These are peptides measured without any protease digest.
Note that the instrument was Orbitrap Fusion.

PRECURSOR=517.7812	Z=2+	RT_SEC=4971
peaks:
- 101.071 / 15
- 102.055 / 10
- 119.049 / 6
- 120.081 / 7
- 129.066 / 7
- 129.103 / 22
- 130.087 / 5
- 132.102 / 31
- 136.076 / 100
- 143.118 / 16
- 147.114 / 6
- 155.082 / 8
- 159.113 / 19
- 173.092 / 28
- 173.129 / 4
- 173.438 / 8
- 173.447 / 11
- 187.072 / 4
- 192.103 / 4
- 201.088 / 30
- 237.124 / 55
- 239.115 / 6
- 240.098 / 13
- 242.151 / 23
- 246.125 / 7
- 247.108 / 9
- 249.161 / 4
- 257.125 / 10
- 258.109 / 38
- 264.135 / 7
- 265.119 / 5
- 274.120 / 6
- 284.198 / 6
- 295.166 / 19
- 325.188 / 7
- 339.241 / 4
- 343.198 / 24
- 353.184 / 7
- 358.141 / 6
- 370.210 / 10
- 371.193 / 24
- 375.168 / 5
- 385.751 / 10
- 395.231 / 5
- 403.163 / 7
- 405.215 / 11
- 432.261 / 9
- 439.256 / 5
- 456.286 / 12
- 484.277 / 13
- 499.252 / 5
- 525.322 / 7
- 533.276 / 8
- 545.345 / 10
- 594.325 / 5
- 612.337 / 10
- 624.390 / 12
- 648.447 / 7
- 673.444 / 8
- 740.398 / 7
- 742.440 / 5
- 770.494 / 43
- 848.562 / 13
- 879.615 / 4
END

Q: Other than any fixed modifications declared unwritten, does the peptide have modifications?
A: No.

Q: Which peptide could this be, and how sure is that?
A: AEGILQQYI
Est. probability: 98%

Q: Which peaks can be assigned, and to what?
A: 101.071 (imm(Q)); 102.055 (imm(E)); 132.102 (y1); 136.076 (imm(Y)); 173.092 (a2); 201.088 (b2); 240.098 (b3-H2O); 258.109 (b3); 284.198 (GIL internal); 295.166 (y2); 343.198 (a4); 353.184 (b4-H2O); 370.210 (LQQ internal); 371.193 (b4); 405.215 (y3-H2O); 456.286 (a5); 484.277 (b5); 533.276 (y4-H2O); 594.325 (b6-H2O); 612.337 (b6); 740.398 (b7)

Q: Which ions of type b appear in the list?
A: b2, b3, b4, b5, b6 and b7.

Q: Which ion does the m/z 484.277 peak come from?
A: Ion b5 is the peak at m/z 484.277: the first 5 residues (AEGIL), charge 1+.

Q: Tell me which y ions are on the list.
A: y1 and y2.